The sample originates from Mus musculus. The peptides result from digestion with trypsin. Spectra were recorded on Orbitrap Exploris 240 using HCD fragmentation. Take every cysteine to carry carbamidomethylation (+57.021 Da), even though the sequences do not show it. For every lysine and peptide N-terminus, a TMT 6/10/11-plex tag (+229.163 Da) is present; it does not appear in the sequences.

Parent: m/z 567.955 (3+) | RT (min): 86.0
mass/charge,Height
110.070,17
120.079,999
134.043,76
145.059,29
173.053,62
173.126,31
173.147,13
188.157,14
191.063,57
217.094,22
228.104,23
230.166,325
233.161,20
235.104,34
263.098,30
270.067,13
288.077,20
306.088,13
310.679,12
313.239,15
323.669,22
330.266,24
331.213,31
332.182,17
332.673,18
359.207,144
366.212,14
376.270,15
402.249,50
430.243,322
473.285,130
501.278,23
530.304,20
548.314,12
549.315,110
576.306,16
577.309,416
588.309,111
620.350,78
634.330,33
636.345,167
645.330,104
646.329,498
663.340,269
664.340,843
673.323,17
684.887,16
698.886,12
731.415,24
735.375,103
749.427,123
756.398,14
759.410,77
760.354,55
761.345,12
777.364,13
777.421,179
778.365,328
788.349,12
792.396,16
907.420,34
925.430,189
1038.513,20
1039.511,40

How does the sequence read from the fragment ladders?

A neutral mass of 1700.843 Da follows from the precursor at m/z 567.955 with charge 3+.

y series, read from the C-terminus, starting from water plus a proton (19.018):
y1 134.043: +115.025 = D
y2 191.063: +57.020 = G
y3 306.088: +115.025 = D
y4 663.340: +357.252 = K(+229.16)
y5 778.365: +115.025 = D
y6 925.430: +147.065 = F
y7 1038.513: +113.083 = L/I
Subtract the last y ion from the whole peptide (MH+): 663.34 = an open gap

Beginning at a proton (1.007), read the b ions from the N-terminus:
b1 359.207: +358.200 = E with the terminal +229.16
b2 430.243: +71.036 = A
b3 577.309: +147.066 = F
b4 664.340: +87.031 = S
b5 777.421: +113.081 = L/I
b7 1039.511: +262.090 = a gap, perhaps D + F, or M + M

The spectrum matches EAFSLFDKDGD, whose calculated mass is 1700.866 Da. The ladders do not distinguish L from I.

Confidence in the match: 99%
Matched peaks: immonium F (120.079); y1 (134.043); y2-H2O (173.053); y2 (191.063); internal FS-H2O (217.094); intact tag (230.166); internal FS (235.104); internal FD (263.098); y3-H2O (288.077); y3 (306.088); a1 (331.213); b1 (359.207); a2 (402.249); b2 (430.243); internal DK (473.285); internal KDG (530.304); a3 (549.315); b3 (577.309); internal DKD (588.309); internal FDK (620.350); a4 (636.345); y4-H2O (645.330); b4-H2O (646.329); y4 (663.340); b4 (664.340); b8^2+ (698.886); internal FDKD (735.375); a5 (749.427); b9^2+ (756.398); b5-H2O (759.410); y5-H2O (760.354); y5-NH3 (761.345); b5 (777.421); y5 (778.365); y6-H2O (907.420); y6 (925.430); y7 (1038.513); b7 (1039.511)